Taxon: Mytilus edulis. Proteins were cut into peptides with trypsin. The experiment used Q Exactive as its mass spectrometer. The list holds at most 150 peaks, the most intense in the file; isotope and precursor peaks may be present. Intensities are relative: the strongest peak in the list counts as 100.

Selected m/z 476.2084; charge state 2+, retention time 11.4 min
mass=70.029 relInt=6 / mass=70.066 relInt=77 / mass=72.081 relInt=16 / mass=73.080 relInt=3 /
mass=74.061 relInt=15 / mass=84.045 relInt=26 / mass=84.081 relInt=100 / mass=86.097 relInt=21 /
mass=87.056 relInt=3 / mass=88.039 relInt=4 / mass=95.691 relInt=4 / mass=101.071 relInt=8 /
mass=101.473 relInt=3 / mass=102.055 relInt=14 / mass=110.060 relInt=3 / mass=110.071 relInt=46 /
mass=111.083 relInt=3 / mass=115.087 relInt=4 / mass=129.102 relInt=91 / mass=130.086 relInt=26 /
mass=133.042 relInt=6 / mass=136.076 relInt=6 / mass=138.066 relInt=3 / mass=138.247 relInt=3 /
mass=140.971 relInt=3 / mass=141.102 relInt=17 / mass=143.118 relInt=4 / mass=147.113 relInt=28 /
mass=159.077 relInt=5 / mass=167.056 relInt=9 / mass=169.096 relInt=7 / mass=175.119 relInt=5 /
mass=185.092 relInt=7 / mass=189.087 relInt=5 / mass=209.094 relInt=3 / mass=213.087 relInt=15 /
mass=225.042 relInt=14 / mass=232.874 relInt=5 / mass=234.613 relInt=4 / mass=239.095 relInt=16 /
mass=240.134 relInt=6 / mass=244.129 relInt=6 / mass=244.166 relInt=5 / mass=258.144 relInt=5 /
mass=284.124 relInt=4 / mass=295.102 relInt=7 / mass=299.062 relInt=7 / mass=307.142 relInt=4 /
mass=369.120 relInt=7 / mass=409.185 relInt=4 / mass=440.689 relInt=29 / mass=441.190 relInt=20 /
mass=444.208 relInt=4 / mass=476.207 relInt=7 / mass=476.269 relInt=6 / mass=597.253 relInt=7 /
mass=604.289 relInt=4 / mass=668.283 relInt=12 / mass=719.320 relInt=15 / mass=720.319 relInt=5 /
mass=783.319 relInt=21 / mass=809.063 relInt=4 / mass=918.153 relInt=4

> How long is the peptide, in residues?
Number of residues: 9.

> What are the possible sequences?
APDASM(+15.99)SEK [99%]

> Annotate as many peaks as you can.
imm(P) = 70.066 | imm(E-H2O) = 84.045 | imm(K-NH3) = 84.081 | imm(D) = 88.039 | imm(E) = 102.055 | y1-H2O = 129.102 | y1-NH3 = 130.086 | a2 = 141.102 | y1 = 147.113 | b2 = 169.096 | y2-H2O = 258.144 | b3 = 284.124 | y8++ = 440.689 | y8++ 13C = 441.190 | parent-CH4SO++ = 444.208 | parent++ = 476.207 | y5 = 597.253 | y6-CH4SO = 604.289 | y7-CH4SO = 719.320 | y7-CH4SO 13C = 720.319 | y7 = 783.319

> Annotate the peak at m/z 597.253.
Peak at m/z 597.253, assigned y5: the last 5 residues (SMSEK), charge 1+.